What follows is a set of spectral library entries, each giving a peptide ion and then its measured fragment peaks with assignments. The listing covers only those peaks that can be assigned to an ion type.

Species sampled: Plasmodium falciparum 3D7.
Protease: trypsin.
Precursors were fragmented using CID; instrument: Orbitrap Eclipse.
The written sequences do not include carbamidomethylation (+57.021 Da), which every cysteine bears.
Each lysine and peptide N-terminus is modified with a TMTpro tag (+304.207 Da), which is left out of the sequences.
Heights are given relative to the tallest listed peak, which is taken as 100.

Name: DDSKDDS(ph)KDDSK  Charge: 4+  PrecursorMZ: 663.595
305.214 8 tag ion
420.241 26 b1
451.320 18 y1
527.805 10 b4^2
535.268 74 b2
538.352 98 y2
585.318 100 b5^2
600.858 38 y5^2
653.379 56 y3
677.343 27 b7-H3PO4^2
684.360 31 y6^2
692.882 51 y7-H3PO4^2
705.342 36 b10^3
706.370 22 y10^3
741.874 22 y7^2
744.717 13 y11^3
750.396 21 y4-H2O
768.404 11 y4
1116.563 13 y11^2
Confidence: 0.99